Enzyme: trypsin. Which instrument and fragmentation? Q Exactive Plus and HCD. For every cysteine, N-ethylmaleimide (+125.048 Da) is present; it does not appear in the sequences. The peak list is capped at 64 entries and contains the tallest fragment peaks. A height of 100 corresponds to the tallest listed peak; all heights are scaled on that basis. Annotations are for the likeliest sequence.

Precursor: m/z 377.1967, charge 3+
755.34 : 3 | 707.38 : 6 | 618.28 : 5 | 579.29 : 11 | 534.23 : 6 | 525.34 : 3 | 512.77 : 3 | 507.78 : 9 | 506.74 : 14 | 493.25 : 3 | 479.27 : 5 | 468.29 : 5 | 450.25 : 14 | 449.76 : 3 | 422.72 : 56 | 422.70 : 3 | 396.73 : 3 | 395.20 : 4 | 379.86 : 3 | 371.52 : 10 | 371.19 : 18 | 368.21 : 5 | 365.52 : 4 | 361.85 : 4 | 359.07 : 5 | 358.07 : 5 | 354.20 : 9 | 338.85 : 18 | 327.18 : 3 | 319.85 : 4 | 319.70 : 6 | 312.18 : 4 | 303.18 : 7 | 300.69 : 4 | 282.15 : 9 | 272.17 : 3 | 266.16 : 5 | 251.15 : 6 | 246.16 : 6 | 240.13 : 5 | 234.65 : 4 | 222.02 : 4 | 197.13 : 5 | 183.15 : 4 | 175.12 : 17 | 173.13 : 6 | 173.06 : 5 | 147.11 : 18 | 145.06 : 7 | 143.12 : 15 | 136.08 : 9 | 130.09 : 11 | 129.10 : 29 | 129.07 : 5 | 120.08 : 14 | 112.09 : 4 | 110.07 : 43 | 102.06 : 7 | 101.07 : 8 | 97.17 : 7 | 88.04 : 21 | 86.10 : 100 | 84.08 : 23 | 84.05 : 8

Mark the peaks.
86.10 imm. L/I, 422.72 y6++, 110.07 imm. H, 84.08 imm. K-NH3, 88.04 a1+, 338.85 y8+++, 371.19 prec-H2O+++, 175.12 y1+, 120.08 imm. F, 450.25 y3+, 579.29 y4+, 371.52 prec-NH3+++, 282.15 y6+++, 354.20 y5++, 507.78 y8++, 84.05 imm. E-H2O, 101.07 imm. Q, 102.06 imm. E, 303.18 y2+, 145.06 a2+, 251.15 internal IH, 707.38 y5+, 266.16 internal HK, 479.27 y7++, 173.06 b2+, 319.85 y7+++, 112.09 imm. R-NH3, 395.20 internal HKE

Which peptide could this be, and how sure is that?
DGIHKEFQR
Reliability: 0.99